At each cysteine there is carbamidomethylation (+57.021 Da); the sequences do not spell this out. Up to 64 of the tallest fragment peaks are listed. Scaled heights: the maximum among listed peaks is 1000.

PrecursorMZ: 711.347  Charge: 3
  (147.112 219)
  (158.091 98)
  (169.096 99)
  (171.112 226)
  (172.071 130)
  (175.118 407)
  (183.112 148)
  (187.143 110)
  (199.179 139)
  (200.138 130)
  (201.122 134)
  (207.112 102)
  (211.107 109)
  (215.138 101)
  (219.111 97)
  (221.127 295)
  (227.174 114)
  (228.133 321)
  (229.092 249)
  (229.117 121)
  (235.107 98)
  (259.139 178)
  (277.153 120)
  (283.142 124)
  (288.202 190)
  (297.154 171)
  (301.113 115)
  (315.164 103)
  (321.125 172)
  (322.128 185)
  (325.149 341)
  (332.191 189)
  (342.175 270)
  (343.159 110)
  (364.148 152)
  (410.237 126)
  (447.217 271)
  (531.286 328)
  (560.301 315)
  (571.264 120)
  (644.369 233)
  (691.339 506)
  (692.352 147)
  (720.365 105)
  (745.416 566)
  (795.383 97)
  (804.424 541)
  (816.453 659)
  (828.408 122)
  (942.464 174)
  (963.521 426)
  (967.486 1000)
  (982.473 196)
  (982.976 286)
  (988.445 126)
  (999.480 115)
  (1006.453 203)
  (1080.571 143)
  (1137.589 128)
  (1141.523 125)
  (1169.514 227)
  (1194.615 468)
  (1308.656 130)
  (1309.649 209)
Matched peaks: 175.12 y_1 +R, 288.20 y_2 +L, 531.29 y_4 +NE, 644.37 y_5 +I, 745.42 y_6 +T, 816.45 y_7 +A, 963.52 y_8 +F, 982.47 y_17++, 169.10 b_2 +AP, 1006.45 b_10, 1169.51 b_11 +Y, 158.09 y_1-NH3, 988.45 b_10-H2O, 228.13 a_3, 1141.52 a_11, 982.98 y_17++ iso1
Candidate peptides: {"APSAGRDYTSYFATINELR": "90%"}
PTMs: none | Calculated monoisotopic mass: 2131.0334 Da | Explained intensity: 32% | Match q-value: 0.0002 | Taxon: Sparus aurata | Order not shown by the fragments: A1-P2, S3-S10, N16-E17

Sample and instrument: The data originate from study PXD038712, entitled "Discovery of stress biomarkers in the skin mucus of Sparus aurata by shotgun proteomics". The biological source of the sample is Sparus aurata. Sample conditions: material: skin mucus; treatment: hypoxia. Proteolysis was carried out with trypsin. MS instrument: Q Exactive.